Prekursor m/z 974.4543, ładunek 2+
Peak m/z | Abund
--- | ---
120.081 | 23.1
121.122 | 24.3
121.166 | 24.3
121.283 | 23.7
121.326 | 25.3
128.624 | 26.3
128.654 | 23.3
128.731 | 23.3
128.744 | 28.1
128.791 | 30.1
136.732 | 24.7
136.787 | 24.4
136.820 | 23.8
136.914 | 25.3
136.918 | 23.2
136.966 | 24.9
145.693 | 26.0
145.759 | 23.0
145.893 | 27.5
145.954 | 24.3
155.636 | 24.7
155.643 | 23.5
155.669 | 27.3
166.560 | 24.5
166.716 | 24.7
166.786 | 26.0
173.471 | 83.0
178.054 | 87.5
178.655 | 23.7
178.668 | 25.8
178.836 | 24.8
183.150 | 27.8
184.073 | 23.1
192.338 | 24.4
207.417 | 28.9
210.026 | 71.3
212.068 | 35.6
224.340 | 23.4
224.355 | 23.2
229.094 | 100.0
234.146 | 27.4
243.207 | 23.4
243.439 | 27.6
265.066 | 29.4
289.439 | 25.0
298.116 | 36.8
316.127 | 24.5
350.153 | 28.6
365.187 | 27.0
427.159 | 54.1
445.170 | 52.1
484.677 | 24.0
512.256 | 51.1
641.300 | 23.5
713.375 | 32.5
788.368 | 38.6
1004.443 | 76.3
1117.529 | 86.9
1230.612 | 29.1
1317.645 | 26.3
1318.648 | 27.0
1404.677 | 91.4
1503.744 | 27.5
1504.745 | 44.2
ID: NNSEVSSILSEFEFMSK 0.99
Monoisotopic mass: 1946.8932 Da | Precursor mass error: +0.5 ppm | Explained intensity: 41% | Bonds covered: 13 of 16 | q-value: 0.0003 | Residues whose order the peaks leave open: S10-E11, S16-K17
Identified fragments: b(2) at 229.094; y(12) at 1404.677; y(9) at 1117.529; y(8) at 1004.443; b(4)-H2O at 427.159; b(4) at 445.170; y(4) at 512.256; y(13) M+1 at 1504.745; y(6) at 788.368; b(3)-H2O at 298.116; b(2)-NH3 at 212.068; y(10) at 1230.612; y(13) at 1503.744; y(2) at 234.146; y(3) at 365.187; y(11) M+1 at 1318.648; y(11) at 1317.645; b(3) at 316.127; y(5) at 641.300; imm F at 120.081

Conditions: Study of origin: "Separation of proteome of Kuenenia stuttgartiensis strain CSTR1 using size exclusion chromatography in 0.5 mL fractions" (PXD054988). Material from Candidatus Kuenenia stuttgartensis was analysed. Sample details: run type: fraction series; strain: CSTR1; material: cell extract; extract: size exclusion fraction F3 (0.5 mL); fraction: F3. Digestion of the proteins employed trypsin. Acquisition details: instrument Orbitrap Fusion, fragmentation HCD.